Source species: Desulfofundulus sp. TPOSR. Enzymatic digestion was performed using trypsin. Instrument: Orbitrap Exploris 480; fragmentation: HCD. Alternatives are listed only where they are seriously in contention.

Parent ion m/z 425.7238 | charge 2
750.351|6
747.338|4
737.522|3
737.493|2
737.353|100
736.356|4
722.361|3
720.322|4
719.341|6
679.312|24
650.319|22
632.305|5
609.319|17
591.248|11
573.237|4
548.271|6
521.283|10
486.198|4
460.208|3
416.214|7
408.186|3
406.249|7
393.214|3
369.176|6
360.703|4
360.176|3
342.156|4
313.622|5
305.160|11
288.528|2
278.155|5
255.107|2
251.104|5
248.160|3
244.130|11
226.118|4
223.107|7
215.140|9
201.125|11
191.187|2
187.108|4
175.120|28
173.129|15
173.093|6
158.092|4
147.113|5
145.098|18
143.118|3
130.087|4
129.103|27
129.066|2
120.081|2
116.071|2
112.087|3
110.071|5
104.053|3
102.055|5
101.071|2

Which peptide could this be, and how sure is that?
ISEDKMK (confidence 99%)

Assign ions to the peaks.
  147.11 y1 +K
  278.16 y2 +M
  406.25 y3 +K
  521.28 y4 +D
  650.32 y5 +E
  737.35 y6 +S
  369.18 y6++
  201.13 b2 +IS
  129.10 y1-H2O
  130.09 y1-NH3
  632.31 y5-H2O
  719.34 y6-H2O
  720.32 y6-NH3
  360.18 y6-H2O++
  173.13 a2
  244.13 int. DK
  460.21 int. SEDK
  102.06 immonium E
  104.05 immonium M

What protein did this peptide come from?
Flagellar Assembly Protein A N-terminal region domain-containing protein (SAMN02745219_01335, A0A1M6EZ79, Desulfofundulus thermosubterraneus), residues 10 to 16.

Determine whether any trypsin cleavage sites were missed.
The peptide has 1, after K5.